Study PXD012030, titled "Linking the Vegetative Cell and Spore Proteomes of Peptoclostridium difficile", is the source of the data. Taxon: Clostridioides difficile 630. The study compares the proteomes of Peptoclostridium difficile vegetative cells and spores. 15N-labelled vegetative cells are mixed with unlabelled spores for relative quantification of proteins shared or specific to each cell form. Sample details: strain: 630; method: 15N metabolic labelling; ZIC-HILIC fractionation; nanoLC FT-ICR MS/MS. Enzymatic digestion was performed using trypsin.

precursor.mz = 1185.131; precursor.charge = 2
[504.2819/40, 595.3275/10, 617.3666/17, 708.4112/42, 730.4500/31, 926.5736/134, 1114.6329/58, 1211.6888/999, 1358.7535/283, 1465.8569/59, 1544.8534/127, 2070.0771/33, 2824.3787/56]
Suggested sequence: DNIVTPANWFPGMPVILPYPK
Probability correct: 90%
Modifications: none
Formula: C114H169N25O28S
Monoisotopic mass: 2368.2290 Da
Intensity explained: 83%
Bond coverage: 7 of 20
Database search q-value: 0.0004
Species: Clostridioides difficile
Neutral mass: 2368.247 Da
Residues the ladder does not order: D1-W9, G12-M13, P14-V15, P18-K21
Assignments:
[504.2819/40 y4, 595.3275/10 internal PGMPVI, 617.3666/17 y5, 708.4112/42 none, 730.4500/31 y6, 926.5736/134 y8, 1114.6329/58 y10, 1211.6888/999 y11, 1358.7535/283 y12, 1465.8569/59 none, 1544.8534/127 none, 2070.0771/33 none, 2824.3787/56 none]